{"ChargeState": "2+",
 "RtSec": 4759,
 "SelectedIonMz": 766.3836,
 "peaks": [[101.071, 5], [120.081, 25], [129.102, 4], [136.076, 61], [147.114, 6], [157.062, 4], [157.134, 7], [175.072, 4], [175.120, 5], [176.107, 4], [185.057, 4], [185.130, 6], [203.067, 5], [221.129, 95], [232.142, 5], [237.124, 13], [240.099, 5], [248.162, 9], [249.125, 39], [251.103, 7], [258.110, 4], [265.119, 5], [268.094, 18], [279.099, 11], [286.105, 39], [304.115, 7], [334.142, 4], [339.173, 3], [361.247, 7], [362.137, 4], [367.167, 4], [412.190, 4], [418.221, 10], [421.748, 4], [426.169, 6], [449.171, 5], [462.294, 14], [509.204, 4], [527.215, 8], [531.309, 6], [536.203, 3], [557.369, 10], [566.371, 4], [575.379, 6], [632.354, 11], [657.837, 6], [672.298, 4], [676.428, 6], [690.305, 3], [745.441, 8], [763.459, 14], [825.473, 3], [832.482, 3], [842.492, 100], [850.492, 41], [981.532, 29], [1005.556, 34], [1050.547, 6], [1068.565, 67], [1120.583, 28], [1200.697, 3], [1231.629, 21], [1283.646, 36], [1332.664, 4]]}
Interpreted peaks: y(1) 175.120 | y(2) 232.142 | y(3) 418.221 | y(4) 531.309 | y(5) 632.354 | y(6) 745.441 | y(7) 842.492 | y(7)++ 421.748 | y(8) 1005.556 | y(9) 1120.583 | y(10) 1283.646 | b(2) 249.125 | b(3) 412.190 | b(4) 527.215 | y(7)-NH3 825.473 | b(4)-H2O 509.204 | a(2) 221.129 | internal YD-CO 251.103 | internal YD 279.099 | internal FYD 426.169 | immonium F 120.081 | immonium Y 136.076
Candidates:
* TFYDYPLTIWGR (0.99)
Elemental formula: C75H102N16O19 | Share of listed intensity explained: 55% | Bond coverage: 10 of 11 | Source protein: Protein AFG1 (AFG1, P32317) | Residues: 336-347 | Measured neutral mass: 1530.753 Da | Order taken from the database: T1-F2

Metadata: The analysed material came from Saccharomyces cerevisiae. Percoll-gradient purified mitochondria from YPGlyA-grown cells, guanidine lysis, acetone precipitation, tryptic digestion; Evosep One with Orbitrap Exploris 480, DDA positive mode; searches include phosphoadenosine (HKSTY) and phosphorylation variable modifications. Recorded for this sample: material: mitochondria; method: Orbitrap Exploris 480, DDA positive mode. Digestion was done with trypsin.